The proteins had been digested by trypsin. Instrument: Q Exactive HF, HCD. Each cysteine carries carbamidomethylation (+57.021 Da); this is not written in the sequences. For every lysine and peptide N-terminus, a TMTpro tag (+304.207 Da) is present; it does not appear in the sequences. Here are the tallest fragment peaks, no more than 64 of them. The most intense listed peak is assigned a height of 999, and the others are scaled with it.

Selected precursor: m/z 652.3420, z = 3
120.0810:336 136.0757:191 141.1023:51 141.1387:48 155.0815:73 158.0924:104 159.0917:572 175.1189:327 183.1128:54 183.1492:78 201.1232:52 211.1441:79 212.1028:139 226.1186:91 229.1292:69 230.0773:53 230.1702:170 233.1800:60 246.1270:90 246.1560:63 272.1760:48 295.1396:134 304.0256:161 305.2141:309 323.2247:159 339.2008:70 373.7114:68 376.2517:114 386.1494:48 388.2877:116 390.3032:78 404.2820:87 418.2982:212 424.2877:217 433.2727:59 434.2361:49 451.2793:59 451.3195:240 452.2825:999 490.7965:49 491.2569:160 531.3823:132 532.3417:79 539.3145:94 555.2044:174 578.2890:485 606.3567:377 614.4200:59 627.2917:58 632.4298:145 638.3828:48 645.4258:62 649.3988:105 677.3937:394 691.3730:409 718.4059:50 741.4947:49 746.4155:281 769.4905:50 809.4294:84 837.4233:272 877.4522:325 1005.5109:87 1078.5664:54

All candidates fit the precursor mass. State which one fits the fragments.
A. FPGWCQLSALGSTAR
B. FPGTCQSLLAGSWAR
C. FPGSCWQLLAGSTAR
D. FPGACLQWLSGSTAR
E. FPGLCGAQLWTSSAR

Candidate D, FPGACLQWLSGSTAR. Matched b and y ion counts: 6 for A, 4 for B, 6 for C, 13 for D and 4 for E.

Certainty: very high, 99%
Peak annotations: b1 452.2825 | W immonium 159.0917 | y6 578.2890 | y7 691.3730 | b4 677.3937 | b3 606.3567 | F immonium 120.0810 | y1 175.1189 | y8 877.4522 | intact tag 305.2141 | b5 837.4233 | a1 424.2877 | y5 491.2569 | a4 649.3988 | y1-17 158.0924 | internal PGA 226.1186 | y9 1005.5109 | a5 809.4294 | internal PG 155.0815 | y2-17 229.1292 | y2 246.1560 | internal PGACLQ 627.2917 | b7 1078.5664 | internal LS-18 183.1128 | internal LS 201.1232 | y4 434.2361 | internal PGAC 386.1494